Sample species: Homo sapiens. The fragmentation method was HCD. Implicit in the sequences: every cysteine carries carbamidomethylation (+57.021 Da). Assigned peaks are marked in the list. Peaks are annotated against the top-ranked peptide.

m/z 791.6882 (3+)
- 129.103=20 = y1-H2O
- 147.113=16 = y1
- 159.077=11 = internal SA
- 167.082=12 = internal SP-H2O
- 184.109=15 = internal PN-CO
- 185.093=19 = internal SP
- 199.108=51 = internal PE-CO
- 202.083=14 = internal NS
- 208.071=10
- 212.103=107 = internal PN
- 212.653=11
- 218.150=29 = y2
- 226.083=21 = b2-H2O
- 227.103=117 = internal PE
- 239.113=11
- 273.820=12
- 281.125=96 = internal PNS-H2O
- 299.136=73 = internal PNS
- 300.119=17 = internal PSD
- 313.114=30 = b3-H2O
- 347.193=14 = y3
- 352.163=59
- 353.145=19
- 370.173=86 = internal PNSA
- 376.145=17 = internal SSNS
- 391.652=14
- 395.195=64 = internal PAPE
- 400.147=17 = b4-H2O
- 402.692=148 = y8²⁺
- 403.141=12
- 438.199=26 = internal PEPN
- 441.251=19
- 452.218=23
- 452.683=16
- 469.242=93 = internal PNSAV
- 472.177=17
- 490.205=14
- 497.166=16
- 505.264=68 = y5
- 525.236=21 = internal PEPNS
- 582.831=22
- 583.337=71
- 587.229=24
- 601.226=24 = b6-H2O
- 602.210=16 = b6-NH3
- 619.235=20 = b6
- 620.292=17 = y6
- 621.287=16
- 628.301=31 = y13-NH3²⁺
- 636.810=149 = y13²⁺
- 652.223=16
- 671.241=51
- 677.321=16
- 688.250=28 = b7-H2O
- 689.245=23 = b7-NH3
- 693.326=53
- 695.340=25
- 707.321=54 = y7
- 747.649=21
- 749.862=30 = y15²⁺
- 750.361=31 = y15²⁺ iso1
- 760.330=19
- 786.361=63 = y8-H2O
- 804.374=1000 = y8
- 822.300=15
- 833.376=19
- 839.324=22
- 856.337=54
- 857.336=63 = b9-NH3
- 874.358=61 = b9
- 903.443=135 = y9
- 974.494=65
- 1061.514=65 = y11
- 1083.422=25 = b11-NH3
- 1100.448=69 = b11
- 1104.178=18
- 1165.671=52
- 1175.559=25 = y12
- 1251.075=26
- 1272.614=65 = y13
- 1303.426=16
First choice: ENSSNSSPAPEPNSAVPSDGTEAK selected as M+1 (probable)
Modified residues: none
Monoisotopic mass: 2371.0412 Da
Matched intensity: 79%
Precursor neutral mass: 2372.043 Da (M+1 peak)
Order not shown by the fragments: E1-S6, S7-A9, P10-E11, S14-A15, G20-T21